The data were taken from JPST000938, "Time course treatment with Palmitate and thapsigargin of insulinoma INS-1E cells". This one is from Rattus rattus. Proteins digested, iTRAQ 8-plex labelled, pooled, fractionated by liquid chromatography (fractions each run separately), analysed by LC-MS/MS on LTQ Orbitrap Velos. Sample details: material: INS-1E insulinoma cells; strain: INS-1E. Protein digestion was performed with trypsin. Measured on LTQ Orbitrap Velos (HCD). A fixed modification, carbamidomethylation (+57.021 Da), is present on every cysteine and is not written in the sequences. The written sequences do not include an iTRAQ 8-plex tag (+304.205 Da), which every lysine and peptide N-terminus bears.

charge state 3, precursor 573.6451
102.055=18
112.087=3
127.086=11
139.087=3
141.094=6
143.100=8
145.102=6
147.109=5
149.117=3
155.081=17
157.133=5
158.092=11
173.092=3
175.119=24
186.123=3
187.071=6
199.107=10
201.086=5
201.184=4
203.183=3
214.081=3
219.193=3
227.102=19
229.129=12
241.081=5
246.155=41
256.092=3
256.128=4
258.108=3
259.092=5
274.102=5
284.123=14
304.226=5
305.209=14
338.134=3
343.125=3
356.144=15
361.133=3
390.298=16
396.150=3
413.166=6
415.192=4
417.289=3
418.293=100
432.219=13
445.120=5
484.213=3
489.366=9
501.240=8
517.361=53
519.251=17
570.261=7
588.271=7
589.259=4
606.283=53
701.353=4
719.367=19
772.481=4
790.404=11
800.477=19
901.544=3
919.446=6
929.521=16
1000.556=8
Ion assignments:
175.119,y1
246.155,y2
432.219,y4
519.251,y5
606.283,y6
719.367,y7
790.404,y8
919.446,y9
418.293,b1
517.361,b2
800.477,b5
929.521,b6
1000.556,b7
158.092,y1-NH3
229.129,y2-NH3
415.192,y4-NH3
501.240,y5-H2O
588.271,y6-H2O
589.259,y6-NH3
701.353,y7-H2O
390.298,a1
489.366,a2
772.481,a5
127.086,int. GP-CO
155.081,int. GP
173.092,int. EA-CO
187.071,int. GE
199.107,int. PE-CO
201.086,int. EA
227.102,int. PE
241.081,int. EE-H2O
256.092,int. SGE-H2O
258.108,int. GEA
259.092,int. EE
274.102,int. SGE
284.123,int. GPE
338.134,int. PEE-H2O
356.144,int. PEE
361.133,int. SSGE
413.166,int. GPEE
102.055,immonium E
112.087,immonium R-NH3
305.209,intact tag
Proposed sequence: LVGPEEALSSGEAR
ID confidence: 0.99
PTMs: only the fixed ones; Elemental formula: C66[13C]7H123N20[15N]O26; Calculated mass: 1717.9153 Da; Mass error: -1.1 ppm; From protein: Multifunctional procollagen lysine hydroxylase and glycosyltransferase LH3 (Plod3, Q5U367); Protein positions: 362-375; Neutral mass: 1717.913 Da; Residues the ladder does not order: G3-E5, G11-E12